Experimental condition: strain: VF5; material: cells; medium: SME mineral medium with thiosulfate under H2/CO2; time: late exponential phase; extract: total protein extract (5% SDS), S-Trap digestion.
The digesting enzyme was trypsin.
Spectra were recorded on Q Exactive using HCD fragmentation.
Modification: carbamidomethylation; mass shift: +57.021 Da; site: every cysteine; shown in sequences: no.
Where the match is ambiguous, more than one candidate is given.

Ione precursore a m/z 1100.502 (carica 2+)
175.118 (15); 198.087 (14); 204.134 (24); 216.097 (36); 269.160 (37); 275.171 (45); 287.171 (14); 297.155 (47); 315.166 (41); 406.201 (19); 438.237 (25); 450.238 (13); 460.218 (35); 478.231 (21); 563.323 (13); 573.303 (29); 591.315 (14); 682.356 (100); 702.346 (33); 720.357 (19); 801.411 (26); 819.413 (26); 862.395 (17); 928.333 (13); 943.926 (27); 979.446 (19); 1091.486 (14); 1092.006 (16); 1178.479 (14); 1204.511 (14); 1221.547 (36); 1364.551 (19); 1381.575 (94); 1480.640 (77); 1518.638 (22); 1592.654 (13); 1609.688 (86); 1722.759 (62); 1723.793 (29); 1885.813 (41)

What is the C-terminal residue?
K (lysine).

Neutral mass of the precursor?
2198.989 Da, from (m/z − 1.00728) × 2.

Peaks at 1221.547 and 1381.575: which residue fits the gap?
The gap amounts to 160.028; the matching residue is cysteine (C) with carbamidomethylation at residue mass 160.031.

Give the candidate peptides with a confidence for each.
GGTVYLEVCNQCHPFYAGK - 0.99

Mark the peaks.
  198.087 b3-H2O
  204.134 y2
  216.097 b3
  275.171 y3
  287.171 a4
  297.155 b4-H2O
  315.166 b4
  438.237 y4
  460.218 b5-H2O
  478.231 b5
  573.303 b6-H2O
  591.315 b6
  682.356 y6
  702.346 b7-H2O
  720.357 b7
  801.411 b8-H2O
  819.413 b8
  979.446 b9
  1091.486 parent-H2O++
  1092.006 parent-NH3++
  1204.511 b11-NH3
  1221.547 b11
  1364.551 b12-NH3
  1381.575 b12
  1480.640 y12
  1518.638 b13
  1592.654 y13-NH3
  1609.688 y13
  1722.759 y14
  1885.813 y15

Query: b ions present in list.
b3, b4, b5, b6, b7, b8, b9, b11, b12 and b13.

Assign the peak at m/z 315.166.
The signal at m/z 315.166 is annotated b4: the first 4 residues (GGTV), charge 1+.

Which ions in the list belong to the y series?
y2, y3, y4, y6, y12, y13, y14 and y15.